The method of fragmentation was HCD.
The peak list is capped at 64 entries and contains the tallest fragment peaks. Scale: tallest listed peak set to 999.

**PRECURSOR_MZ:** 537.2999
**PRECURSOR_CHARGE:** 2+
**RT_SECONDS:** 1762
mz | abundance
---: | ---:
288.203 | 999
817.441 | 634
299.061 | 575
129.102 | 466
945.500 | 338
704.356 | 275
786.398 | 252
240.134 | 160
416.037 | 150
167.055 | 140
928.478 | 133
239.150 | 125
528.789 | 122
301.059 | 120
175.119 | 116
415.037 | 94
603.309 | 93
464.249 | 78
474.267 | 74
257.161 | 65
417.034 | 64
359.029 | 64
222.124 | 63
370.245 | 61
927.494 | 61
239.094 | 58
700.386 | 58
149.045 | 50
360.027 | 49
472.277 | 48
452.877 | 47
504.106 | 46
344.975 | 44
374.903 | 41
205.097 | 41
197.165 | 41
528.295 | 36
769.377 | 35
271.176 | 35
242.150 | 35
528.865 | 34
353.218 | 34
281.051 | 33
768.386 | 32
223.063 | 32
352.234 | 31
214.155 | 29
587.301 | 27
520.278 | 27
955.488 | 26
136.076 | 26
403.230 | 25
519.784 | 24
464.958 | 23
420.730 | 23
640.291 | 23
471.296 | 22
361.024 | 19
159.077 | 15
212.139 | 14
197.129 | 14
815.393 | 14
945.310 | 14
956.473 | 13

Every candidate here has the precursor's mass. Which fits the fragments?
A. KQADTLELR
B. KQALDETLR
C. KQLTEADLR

Pick C, KQLTEADLR.

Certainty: 0.99
Annotated peaks: y1 175.119; y2 288.203; y3 403.230; y4 474.267; y5 603.309; y6 704.356; y7 817.441; y8 945.500; b2 257.161; b3 370.245; b4 471.296; b7 786.398; y2-NH3 271.176; y8-H2O 927.494; y8-NH3 928.478; y8-H2O++ 464.249; b2-H2O 239.150; b2-NH3 240.134; b3-H2O 352.234; b3-NH3 353.218; b7-H2O 768.386; b7-NH3 769.377; precursor-H2O++ 528.295; precursor-NH3++ 528.789; int(QL-CO) 214.155; int(QL) 242.150